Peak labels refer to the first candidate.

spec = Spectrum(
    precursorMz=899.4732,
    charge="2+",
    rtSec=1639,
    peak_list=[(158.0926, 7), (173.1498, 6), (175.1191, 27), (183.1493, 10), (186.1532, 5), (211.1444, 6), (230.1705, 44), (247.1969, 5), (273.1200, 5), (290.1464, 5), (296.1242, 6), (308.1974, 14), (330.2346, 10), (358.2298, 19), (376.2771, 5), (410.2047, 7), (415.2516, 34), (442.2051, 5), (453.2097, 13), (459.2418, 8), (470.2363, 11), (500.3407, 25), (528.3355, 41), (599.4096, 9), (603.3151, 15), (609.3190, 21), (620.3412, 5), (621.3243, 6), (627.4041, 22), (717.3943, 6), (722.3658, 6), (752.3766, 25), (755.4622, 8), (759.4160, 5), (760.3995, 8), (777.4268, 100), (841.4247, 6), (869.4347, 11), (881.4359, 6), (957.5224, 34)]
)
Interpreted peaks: y1-NH3+ 158.0926, y1+ 175.1191, internal PI-CO 183.1493, internal PI 211.1444, whole tag 230.1705, y2-NH3+ 273.1200, y2+ 290.1464, internal PPI 308.1974, a1+ 330.2346, b1+ 358.2298, b2+ 415.2516, y4-CH4SO+ 470.2363, a3+ 500.3407, b3+ 528.3355, a4+ 599.4096, b4+ 627.4041, b5+ 755.4622, y7-CH4SO+ 777.4268, y7+ 841.4247, b7+ 957.5224
Rank 1: [TMT6plex]-QGIVQSDPPIPM[Oxidation]DR (secure, 99%)
Formula: C74[13C]4H129N20[15N]O25S | Matched intensity: 72% | Bond coverage: 8 of 13 | Precursor neutral mass: 1796.932 Da | Residues whose order the peaks leave open: S6-D7, P8-M12

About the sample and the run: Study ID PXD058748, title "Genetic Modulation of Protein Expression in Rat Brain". The sample analysed here came from Rattus norvegicus. Conditions of this sample: material: whole brain. Digestion enzyme: trypsin. The measurements used Orbitrap Fusion as the mass spectrometer and HCD for fragmentation.